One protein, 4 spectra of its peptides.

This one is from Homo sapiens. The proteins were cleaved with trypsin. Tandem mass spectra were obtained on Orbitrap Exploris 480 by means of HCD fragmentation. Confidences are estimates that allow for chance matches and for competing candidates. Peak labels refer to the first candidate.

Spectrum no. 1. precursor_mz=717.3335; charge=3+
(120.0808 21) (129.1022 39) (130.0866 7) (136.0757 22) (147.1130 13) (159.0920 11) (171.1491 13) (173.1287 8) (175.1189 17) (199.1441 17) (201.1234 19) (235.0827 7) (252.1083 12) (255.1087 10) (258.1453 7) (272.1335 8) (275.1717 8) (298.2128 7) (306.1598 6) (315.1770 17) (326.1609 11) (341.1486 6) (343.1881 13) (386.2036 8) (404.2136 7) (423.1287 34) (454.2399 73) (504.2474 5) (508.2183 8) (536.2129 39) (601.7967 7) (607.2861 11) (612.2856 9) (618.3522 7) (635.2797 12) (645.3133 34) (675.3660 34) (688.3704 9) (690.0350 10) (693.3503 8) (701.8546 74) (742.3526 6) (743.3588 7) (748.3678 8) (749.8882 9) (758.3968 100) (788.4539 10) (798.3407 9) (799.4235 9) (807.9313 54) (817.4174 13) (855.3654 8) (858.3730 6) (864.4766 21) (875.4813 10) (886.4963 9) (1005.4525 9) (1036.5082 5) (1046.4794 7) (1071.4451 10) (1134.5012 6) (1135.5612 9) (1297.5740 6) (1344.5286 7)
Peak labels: y1 147.1130 | y2 275.1717 | y3 404.2136 | y5 618.3522 | y6 675.3660 | y7 788.4539 | y8 875.4813 | b2 343.1881 | b5 612.2856 | b7 798.3407 | b8 855.3654 | b10 1071.4451 | y1-H2O 129.1022 | y1-NH3 130.0866 | y2-NH3 258.1453 | y3-H2O 386.2036 | b2-NH3 326.1609 | b13-H2O 1344.5286 | imm. W 159.0920
Candidate: WRPGDADGTDCTSIGTIEQK (confidence 0.99)

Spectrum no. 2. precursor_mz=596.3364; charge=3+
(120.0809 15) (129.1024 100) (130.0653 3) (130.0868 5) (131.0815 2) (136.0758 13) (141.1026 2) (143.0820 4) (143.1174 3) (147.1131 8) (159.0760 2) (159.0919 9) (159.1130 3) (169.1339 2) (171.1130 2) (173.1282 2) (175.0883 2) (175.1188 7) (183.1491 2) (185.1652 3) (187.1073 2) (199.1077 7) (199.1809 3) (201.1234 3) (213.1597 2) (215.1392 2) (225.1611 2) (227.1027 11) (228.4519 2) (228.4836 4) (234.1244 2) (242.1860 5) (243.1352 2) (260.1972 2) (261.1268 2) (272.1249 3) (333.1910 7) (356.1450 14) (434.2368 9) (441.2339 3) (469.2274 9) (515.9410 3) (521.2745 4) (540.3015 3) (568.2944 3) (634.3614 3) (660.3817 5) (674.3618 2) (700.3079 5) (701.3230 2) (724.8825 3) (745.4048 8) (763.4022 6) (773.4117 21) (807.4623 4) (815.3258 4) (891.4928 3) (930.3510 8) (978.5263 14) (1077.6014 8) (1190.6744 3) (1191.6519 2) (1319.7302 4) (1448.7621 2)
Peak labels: y1 147.1131 | y2 333.1910 | y3 434.2368 | y4 521.2745 | y5 634.3614 | y6 763.4022 | y7 891.4928 | y8 978.5263 | y9 1077.6014 | y10 1190.6744 | y11 1319.7302 | y12 1448.7621 | y12²⁺ 724.8825 | y13²⁺ 773.4117 | y13³⁺ 515.9410 | b2 242.1860 | y1-H2O 129.1024 | y1-NH3 130.0868 | b2-NH3 225.1611 | int. PEE 356.1450 | int. PEEL 469.2274 | int. PEELV 568.2944 | imm. W 159.0919
Candidate: LKPEELVSKELSTWK (confidence 0.99)

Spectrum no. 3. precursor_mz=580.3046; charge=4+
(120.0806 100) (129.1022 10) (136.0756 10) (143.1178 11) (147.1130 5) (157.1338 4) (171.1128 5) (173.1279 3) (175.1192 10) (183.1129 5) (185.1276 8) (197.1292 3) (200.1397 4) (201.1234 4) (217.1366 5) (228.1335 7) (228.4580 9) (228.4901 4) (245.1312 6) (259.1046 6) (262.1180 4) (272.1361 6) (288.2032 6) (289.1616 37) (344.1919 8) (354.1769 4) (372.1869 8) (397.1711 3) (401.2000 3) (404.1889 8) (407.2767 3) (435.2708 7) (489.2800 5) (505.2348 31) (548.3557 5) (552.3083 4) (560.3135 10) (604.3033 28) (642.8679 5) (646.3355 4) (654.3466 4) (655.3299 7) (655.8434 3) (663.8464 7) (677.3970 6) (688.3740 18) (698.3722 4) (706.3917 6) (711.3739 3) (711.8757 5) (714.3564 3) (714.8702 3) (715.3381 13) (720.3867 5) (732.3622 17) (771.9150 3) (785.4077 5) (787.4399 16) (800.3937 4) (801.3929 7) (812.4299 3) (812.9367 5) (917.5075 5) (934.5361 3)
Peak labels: y1 175.1192 | y2 289.1616 | y3 404.1889 | y4 505.2348 | y5 604.3033 | y6 732.3622 | b2 185.1276 | b4 435.2708 | b5 548.3557 | b6 677.3970 | b8 934.5361 | b11²⁺ 663.8464 | b12²⁺ 720.3867 | y2-NH3 272.1361 | y6-H2O 714.3564 | y6-NH3 715.3381 | b8-NH3 917.5075 | b11-NH3²⁺ 655.3299 | b12-H2O²⁺ 711.3739 | b12-NH3²⁺ 711.8757 | b13-NH3²⁺ 785.4077 | a2 157.1338 | a4 407.2767 | int. VT-CO 173.1279 | int. VT-H2O 183.1129 | int. NL-CO 200.1397 | int. VT 201.1234 | int. NL 228.1335 | int. FN 262.1180 | imm. F 120.0806
Candidate: IALHIEKEMFNLFQVTDNR (confidence 0.99)

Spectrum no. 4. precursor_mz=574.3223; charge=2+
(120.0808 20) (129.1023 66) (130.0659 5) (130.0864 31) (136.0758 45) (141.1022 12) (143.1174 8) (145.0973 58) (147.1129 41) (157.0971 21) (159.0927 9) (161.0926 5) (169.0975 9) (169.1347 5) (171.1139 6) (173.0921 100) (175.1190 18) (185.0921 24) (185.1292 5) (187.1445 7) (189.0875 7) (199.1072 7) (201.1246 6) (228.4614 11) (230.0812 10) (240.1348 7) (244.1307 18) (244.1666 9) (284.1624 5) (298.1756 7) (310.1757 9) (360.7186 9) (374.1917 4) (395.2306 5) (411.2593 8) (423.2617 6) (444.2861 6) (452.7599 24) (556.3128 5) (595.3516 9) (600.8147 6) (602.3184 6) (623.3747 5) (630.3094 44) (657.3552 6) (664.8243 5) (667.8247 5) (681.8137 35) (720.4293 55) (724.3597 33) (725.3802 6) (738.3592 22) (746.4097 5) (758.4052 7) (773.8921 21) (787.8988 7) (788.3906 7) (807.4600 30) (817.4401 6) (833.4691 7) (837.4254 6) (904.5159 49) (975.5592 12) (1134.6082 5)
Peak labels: y1 147.1129 | y2 310.1757 | y3 423.2617 | y5 623.3747 | y6 720.4293 | y6²⁺ 360.7186 | y7 807.4600 | y8 904.5159 | y8²⁺ 452.7599 | y9 975.5592 | b2 173.0921 | b3 244.1307 | b8 725.3802 | y1-H2O 129.1023 | y1-NH3 130.0864 | y7-H2O²⁺ 395.2306 | a2 145.0973 | int. AP-CO 141.1022 | int. PS-CO 157.0971 | int. AP 169.0975 | int. PS 185.0921 | int. SL 201.1246 | int. AAP 240.1348 | int. PSL 298.1756 | int. PSLL 411.2593 | imm. Y 136.0758
Candidate: TAAPSPSLLYK (confidence 0.99)

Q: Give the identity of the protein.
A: Death-inducer obliterator 1 (DIDO1, Q9BTC0).